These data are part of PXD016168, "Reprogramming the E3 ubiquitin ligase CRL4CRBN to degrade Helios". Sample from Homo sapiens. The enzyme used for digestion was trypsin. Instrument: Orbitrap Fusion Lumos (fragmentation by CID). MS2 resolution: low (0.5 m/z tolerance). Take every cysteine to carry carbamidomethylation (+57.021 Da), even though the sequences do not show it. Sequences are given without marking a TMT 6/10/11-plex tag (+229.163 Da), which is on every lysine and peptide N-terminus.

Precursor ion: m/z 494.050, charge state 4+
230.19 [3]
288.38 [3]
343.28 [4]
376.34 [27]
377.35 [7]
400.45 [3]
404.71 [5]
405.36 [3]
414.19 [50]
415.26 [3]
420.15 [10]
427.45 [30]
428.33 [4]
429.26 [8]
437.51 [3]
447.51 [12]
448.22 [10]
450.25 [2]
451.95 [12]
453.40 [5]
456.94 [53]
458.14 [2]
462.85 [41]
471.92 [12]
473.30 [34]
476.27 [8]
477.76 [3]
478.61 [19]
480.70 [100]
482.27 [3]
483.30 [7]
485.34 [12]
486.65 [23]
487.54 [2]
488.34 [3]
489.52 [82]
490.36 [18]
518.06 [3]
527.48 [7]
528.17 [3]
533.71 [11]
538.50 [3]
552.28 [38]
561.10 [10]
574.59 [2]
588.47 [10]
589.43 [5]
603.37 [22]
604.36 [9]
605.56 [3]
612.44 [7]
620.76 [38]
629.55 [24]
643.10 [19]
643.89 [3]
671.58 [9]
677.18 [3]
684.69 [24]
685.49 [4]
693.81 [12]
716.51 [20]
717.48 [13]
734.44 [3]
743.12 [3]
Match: LPYIHFFHTVLK (0.99)
Modified residues: only the fixed ones; Formula: C93[13C]8H151N19[15N]2O19; Monoisotopic mass: 1972.1704 Da; Explained intensity: 42%; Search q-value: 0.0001; Protein: Protein DENND6A (DENND6A, Q8IWF6); Residues: 179-190
Marked peaks: 376.34 -> y1, 489.52 -> y2, 588.47 -> y3, 561.10 -> y7++, 629.55 -> y8++, 420.15 -> y8+++, 343.28 -> b1, 603.37 -> b3, 716.51 -> b4, 427.45 -> b5++, 643.10 -> b8++, 429.26 -> b8+++, 693.81 -> b9++, 462.85 -> b9+++, 743.12 -> b10++, 671.58 -> y4-H2O, 684.69 -> b9-H2O++, 377.35 -> y1 M+1, 490.36 -> y2 M+1, 589.43 -> y3 M+1, 604.36 -> b3 M+1